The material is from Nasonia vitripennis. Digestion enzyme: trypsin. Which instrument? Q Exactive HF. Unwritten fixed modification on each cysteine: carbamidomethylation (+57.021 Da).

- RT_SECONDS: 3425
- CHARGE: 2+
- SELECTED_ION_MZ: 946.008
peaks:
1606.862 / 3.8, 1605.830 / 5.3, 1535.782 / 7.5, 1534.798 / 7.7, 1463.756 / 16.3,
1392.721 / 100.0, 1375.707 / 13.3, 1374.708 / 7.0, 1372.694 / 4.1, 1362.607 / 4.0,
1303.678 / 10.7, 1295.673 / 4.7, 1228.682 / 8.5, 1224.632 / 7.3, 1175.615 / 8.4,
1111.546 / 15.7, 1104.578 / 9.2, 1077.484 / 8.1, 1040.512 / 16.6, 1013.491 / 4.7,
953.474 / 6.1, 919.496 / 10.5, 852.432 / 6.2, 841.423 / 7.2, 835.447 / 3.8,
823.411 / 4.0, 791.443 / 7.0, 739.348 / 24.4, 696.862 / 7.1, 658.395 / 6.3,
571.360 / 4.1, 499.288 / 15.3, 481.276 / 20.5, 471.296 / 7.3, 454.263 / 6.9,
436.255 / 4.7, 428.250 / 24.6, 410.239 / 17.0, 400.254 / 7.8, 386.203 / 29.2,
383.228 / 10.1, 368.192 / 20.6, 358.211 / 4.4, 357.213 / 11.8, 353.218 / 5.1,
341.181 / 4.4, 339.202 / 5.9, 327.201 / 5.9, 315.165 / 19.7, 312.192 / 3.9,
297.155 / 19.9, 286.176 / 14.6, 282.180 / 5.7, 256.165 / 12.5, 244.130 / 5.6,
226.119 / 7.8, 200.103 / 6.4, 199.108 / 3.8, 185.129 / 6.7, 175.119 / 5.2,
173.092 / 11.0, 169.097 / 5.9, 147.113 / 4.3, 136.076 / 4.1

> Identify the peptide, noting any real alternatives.
TAIAAAPALASTIHQGQAQA
Match confidence: almost certain

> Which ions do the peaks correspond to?
AP internal = 169.097 | b2 = 173.092 | AI internal = 185.129 | y2-H2O = 200.103 | AIA internal = 256.165 | PAL internal = 282.180 | b3 = 286.176 | AIAA internal = 327.201 | b4-H2O = 339.202 | APAL internal = 353.218 | b4 = 357.213 | a5 = 400.254 | b5-H2O = 410.239 | b5 = 428.250 | b6-H2O = 481.276 | b6 = 499.288 | y14++ = 696.862 | y7 = 739.348 | y8 = 852.432 | y9 = 953.474 | y10 = 1040.512 | y11 = 1111.546 | y12 = 1224.632 | y13 = 1295.673 | y14-H2O = 1374.708 | y14-NH3 = 1375.707 | y14 = 1392.721 | y15 = 1463.756 | y16 = 1534.798 | y17 = 1605.830

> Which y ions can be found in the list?
y7, y8, y9, y10, y11, y12, y13, y14, y15, y16 and y17.

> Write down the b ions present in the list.
b2, b3, b4, b5 and b6.

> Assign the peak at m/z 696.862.
Assignment for m/z 696.862: y14++, i.e. the last 14 residues (PALASTIHQGQAQA), charge 2+.

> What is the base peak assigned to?
m/z 1392.721 is y14: the last 14 residues (PALASTIHQGQAQA), charge 1+.